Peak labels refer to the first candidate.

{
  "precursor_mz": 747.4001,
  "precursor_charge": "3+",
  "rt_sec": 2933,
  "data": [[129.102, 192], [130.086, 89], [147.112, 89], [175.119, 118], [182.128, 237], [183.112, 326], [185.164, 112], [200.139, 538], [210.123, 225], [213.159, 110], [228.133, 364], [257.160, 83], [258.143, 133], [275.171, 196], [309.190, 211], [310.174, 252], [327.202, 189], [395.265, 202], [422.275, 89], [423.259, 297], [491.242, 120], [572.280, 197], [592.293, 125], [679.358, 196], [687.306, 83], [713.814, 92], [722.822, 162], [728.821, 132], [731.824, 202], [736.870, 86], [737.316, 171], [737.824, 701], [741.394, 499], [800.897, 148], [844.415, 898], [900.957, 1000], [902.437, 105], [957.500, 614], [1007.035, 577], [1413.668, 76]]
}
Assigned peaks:
- y15 2+, 900.957
- y14 2+, 844.415
- y16 2+, 957.500
- y17 2+, 1007.035
- a2, 200.139
- precursor-H2O 3+, 741.394
- b2, 228.133
- b4-NH3, 423.259
- b3-NH3, 310.174
- b2-H2O, 210.123
- b3-H2O, 309.190
- y2, 275.171
- y11 2+, 679.358
- y1-H2O, 129.102
- b3, 327.202
- y13 2+, 800.897
- y2-NH3, 258.143
- y5, 592.293
- y4, 491.242
- int VI-CO, 185.164
- int VI, 213.159
- y1, 147.112
- y1-NH3, 130.086
- b4-H2O, 422.275
- y12 2+, 736.870
- y2-H2O, 257.160
Peptide: QVVILSQDSFYRVLTSEQK
Match confidence: 99%
Other possibilities: nothing close
Modifications: none | Formula: C100H162N26O32 | Monoisotopic mass: 2239.1848 Da | Matched intensity: 73% | Backbone bonds with an ion: 11 of 18 | Species: Homo sapiens | Stretches of unproven order: Q1-V2, S9-L14, S16-E17

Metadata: The sample was obtained from Homo sapiens. The peptides come from proteins digested with trypsin. The data were collected using HCD fragmentation.